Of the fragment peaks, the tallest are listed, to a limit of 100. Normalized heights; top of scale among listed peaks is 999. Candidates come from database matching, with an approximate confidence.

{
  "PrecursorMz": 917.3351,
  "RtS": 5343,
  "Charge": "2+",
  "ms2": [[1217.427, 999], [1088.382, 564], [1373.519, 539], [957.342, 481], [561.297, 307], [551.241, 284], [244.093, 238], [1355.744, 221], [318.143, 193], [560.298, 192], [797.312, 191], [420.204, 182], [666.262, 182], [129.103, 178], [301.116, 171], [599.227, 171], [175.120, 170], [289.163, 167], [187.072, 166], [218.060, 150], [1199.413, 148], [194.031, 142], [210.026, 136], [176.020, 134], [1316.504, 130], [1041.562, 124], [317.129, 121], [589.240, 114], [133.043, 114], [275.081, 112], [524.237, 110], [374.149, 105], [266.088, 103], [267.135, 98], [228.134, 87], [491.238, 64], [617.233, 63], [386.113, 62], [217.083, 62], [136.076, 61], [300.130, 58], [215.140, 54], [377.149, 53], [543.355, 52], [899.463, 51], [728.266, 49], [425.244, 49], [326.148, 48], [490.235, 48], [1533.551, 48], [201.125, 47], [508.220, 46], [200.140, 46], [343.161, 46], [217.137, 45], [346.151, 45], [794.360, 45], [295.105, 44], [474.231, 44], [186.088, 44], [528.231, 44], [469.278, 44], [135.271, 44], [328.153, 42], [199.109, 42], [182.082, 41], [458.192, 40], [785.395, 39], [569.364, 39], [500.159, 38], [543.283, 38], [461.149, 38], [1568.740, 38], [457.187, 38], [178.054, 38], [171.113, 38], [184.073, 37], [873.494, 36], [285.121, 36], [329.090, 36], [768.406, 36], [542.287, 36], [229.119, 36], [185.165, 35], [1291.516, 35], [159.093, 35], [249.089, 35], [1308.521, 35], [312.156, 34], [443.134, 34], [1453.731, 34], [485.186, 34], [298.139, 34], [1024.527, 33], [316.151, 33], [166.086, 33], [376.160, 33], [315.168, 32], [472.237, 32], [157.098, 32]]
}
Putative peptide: GGEGC[+57.0215]GVEMC[+57.0215]MDMMNR (0.99)
Theoretical neutral mass: 1832.6442 Da | Precursor mass error: +6.2 ppm | Share of listed intensity explained: 57% | Bond coverage: 12 of 15 | Protein match: ShKT domain-containing protein (NEMVEDRAFT_v1g214461, A7SMA6) | Protein positions: 64-79 | Measured neutral mass: 1832.656 Da
Ion assignments: 129.103 int GV-28 | 133.043 Imm-C(cam) | 157.098 int GV | 175.120 y1 | 187.072 int GE | 201.125 int VE-28 | 218.060 int GC[+57.0215] | 229.119 int VE | 244.093 b3 | 275.081 int GC[+57.0215]G | 289.163 y2 | 301.116 b4 | 317.129 int C[+57.0215]GV | 374.149 int GC[+57.0215]GV | 420.204 y3 | 443.134 b5-18 | 461.149 b5 | 500.159 b6-18 | 551.241 y4 | 589.240 a7 | 599.227 b7-18 | 617.233 b7 | 728.266 b8-18 | 797.312 y6 | 957.342 y7 | 1088.382 y8 | 1199.413 y9-18 | 1217.427 y9 | 1316.504 y10 | 1373.519 y11 | 1533.551 y12

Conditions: organism=Nematostella vectensis. Recorded for this sample: material: whole polyps (3 females pooled); strain: North Carolina population; treatment: control (20 °C, normal conditions). Enzymatic digestion was performed using trypsin. Spectra from Q Exactive, fragmentation method HCD.